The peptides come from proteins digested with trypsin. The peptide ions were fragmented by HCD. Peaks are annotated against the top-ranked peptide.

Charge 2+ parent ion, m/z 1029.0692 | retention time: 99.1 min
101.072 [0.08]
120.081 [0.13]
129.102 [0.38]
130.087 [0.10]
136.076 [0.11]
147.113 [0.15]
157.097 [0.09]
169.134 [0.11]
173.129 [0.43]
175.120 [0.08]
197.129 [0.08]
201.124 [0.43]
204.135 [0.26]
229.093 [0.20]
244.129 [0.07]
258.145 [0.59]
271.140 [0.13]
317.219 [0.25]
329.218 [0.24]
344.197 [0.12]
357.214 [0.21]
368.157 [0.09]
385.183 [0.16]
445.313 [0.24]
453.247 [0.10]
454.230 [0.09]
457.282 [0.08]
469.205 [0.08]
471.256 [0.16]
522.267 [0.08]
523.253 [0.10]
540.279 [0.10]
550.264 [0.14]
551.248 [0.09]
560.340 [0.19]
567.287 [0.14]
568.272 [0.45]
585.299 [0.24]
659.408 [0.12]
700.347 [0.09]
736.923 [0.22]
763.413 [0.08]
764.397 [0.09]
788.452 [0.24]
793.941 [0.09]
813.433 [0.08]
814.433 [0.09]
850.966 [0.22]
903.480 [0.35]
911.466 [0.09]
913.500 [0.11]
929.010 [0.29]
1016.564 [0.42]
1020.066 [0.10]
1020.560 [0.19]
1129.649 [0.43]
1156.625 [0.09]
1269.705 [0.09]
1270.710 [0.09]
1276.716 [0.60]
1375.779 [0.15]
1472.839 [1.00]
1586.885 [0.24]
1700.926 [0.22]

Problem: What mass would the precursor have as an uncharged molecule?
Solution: The neutral mass is 2056.124 Da, from (m/z − 1.00728) × 2.

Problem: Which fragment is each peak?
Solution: 147.113 [y1]; 204.135 [y2]; 317.219 [y3]; 445.313 [y4]; 560.340 [y5]; 659.408 [y6]; 788.452 [y7]; 903.480 [y8]; 1016.564 [y9]; 1129.649 [y10]; 1276.716 [y11]; 1375.779 [y12]; 1472.839 [y13]; 736.923 [y13²⁺]; 1586.885 [y14]; 793.941 [y14²⁺]; 1700.926 [y15]; 850.966 [y15²⁺]; 929.010 [y17²⁺]; 201.124 [b2]; 258.145 [b3]; 357.214 [b4]; 471.256 [b5]; 585.299 [b6]; 129.102 [y1-H2O]; 130.087 [y1-NH3]; 453.247 [b5-H2O]; 454.230 [b5-NH3]; 567.287 [b6-H2O]; 568.272 [b6-NH3]; 763.413 [b8-H2O]; 764.397 [b8-NH3]; 911.466 [b9-NH3]; 173.129 [a2]; 329.218 [a4]; 1020.066 [precursor-H2O²⁺]; 1020.560 [precursor-NH3²⁺]; 157.097 [VG internal]; 169.134 [PV-CO internal]; 197.129 [PV internal]; 229.093 [NN internal]; 244.129 [DK internal]; 271.140 [GVN internal]; 344.197 [PVF internal]; 385.183 [GVNN internal]; 457.282 [PVFL internal]; 120.081 [imm. F]

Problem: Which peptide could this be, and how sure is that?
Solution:
- TVGVNNPVFLLDEVDKLGK 99%

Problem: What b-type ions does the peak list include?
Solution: b2, b3, b4, b5 and b6.